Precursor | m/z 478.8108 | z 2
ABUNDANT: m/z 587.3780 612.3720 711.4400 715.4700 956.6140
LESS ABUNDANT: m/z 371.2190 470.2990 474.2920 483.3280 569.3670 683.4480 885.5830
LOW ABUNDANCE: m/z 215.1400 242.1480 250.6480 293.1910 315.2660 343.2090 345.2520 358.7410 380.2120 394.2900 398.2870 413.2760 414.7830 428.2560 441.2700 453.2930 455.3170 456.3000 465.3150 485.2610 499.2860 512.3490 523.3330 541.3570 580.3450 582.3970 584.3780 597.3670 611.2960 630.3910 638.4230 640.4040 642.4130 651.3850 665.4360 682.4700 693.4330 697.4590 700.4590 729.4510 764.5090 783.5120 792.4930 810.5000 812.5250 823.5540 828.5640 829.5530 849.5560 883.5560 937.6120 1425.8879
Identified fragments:
mz,ion
345.25,y3
474.29,y4
587.38,y5
715.47,y6
828.56,y7
414.78,y7++
885.58,y8
242.15,b3
483.33,b5
612.37,b6
711.44,b7
810.50,b8
569.37,y5-H2O
697.46,y6-H2O
465.32,b5-H2O
693.43,b7-H2O
792.49,b8-H2O
584.38,a6
683.45,a7
470.30,precursor-NH3++
956.61,precursor
441.27,internal LEVV
What it could be:
- AGIKLEVVK (99%)
Modifications: none | Molecular formula: C44H81N11O12 | Monoisotopic mass: 955.6066 Da | Backbone bonds with an ion: 8 of 8 | Protein match: Large ribosomal subunit protein uL10 (rplJ, A5FIJ1) | Species: Flavobacterium johnsoniae

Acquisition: The sample was prepared from Flavobacterium johnsoniae. Proteins were proteolysed with trypsin. For these measurements the instrument was timsTOF Pro.